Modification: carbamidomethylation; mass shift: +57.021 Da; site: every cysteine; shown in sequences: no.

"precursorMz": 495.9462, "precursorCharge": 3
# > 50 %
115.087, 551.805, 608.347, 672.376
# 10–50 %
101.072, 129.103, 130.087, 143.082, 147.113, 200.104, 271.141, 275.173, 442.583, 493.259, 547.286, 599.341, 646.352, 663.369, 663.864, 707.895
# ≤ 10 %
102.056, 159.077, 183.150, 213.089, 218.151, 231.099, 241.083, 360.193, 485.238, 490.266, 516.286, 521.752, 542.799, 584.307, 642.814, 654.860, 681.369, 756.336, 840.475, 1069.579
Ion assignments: 147.113 y(1), 218.151 y(2), 275.173 y(3), 490.266 y(5), 547.286 y(6), 646.352 y(7), 516.286 y(11)^2, 551.805 y(12)^2, 608.347 y(13)^2, 672.376 y(14)^2, 707.895 y(15)^2, 143.082 b(2), 271.141 b(3), 840.475 b(9), 129.103 y(1)-18, 130.087 y(1)-17, 542.799 y(12)-18^2, 599.341 y(13)-18^2, 663.369 y(14)-18^2, 663.864 y(14)-17^2, 115.087 a(2), 159.077 internal GT, 200.104 internal AQ, 101.072 imm. Q
Peptide candidates: {"AAQLARAGTVGSQGAK": "very strong, 99%"}
Modifications: none; Elemental formula: C61H108N22O21; Matched intensity: 82%; Organism: Homo sapiens; Precursor neutral mass: 1484.817 Da; Residues whose order the peaks leave open: R6-T9, S12-Q13

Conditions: The origin of the sample is Homo sapiens. Experimental condition: method: Q Exactive, LC-MS/MS. The protein sample was treated with trypsin for digestion. Fragmentation technique: HCD.